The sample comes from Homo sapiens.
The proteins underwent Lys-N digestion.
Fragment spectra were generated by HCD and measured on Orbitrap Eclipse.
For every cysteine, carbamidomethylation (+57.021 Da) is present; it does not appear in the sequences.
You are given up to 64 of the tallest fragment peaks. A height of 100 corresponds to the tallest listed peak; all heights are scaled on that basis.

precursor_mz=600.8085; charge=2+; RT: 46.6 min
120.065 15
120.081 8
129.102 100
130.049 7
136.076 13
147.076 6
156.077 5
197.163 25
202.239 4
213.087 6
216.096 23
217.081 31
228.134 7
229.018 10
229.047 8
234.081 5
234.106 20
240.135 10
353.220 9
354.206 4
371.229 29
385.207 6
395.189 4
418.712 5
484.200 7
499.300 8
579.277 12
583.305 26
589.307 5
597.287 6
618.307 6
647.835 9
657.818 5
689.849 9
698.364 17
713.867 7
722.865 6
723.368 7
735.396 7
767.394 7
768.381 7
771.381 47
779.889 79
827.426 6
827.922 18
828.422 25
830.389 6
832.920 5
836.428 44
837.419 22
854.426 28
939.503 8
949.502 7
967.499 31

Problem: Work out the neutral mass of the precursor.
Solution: 1199.602 Da, found by subtracting 1.00728 from the m/z and multiplying the difference by 2.

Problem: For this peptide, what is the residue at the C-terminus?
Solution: T, threonine.

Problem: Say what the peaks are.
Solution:
ion	m/z
y1	120.065
y2-H2O	216.096
y2-NH3	217.081
y2	234.106
b2-H2O	240.135
b3-H2O	353.220
b3-NH3	354.206
b3	371.229
internal PSSI	385.207
b8-H2O²⁺	418.712
internal PDPSS	484.200
b5	583.305
internal PDPSSI	597.287
y6	618.307
b7	767.394
y8	830.389
b8	854.426
b9-H2O	949.502
b9	967.499

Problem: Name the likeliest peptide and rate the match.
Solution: KEIPDPSSINT
Confidence: 99%
Other candidates: none

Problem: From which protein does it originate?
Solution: Plasma membrane calcium-transporting ATPase 2 (ATP2B2, Q01814), residues 522 to 532.

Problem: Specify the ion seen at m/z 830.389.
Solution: m/z 830.389 represents y8, namely the last 8 residues (PDPSSINT), charge 1+.

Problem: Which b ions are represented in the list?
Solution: b3, b5, b7, b8 and b9.

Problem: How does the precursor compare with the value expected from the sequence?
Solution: The theoretical m/z is 600.8090, which gives an error of -0.8 ppm.